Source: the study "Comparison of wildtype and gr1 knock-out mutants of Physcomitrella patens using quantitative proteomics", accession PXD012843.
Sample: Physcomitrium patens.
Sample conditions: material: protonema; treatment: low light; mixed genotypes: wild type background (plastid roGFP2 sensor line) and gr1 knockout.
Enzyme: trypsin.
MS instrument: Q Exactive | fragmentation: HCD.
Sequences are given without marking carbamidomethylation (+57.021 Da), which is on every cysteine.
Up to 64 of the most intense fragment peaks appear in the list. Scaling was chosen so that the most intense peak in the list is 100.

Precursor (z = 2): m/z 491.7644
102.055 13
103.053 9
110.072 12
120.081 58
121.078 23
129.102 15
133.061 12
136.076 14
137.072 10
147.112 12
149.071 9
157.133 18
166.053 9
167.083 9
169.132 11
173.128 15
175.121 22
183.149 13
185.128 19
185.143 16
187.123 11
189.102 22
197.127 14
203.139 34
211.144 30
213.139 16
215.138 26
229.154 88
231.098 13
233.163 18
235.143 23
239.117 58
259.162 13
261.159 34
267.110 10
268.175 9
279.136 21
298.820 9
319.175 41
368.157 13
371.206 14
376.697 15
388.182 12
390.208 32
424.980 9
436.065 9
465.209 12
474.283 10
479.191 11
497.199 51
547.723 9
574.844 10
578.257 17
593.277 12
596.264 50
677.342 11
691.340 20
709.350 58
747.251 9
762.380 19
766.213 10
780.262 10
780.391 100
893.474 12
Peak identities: 203.139 (y2), 231.098 (b2), 368.157 (b3), 497.199 (b4), 596.264 (b5), 709.350 (b6), 780.391 (b7), 893.474 (b8), 185.128 (y2-H2O), 479.191 (b4-H2O), 578.257 (b5-H2O), 691.340 (b6-H2O), 762.380 (b7-H2O), 102.055 (a1), 110.072 (imm. H)
Peptide matches:
1. ETHEVIAIA (prob. 0.99)
PTMs: none; Formula: C43H71N11O15; Theoretical neutral mass: 981.5131 Da; Precursor mass error: +1.2 ppm; Share of listed intensity explained: 33%; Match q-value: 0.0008; Organism: Physcomitrium patens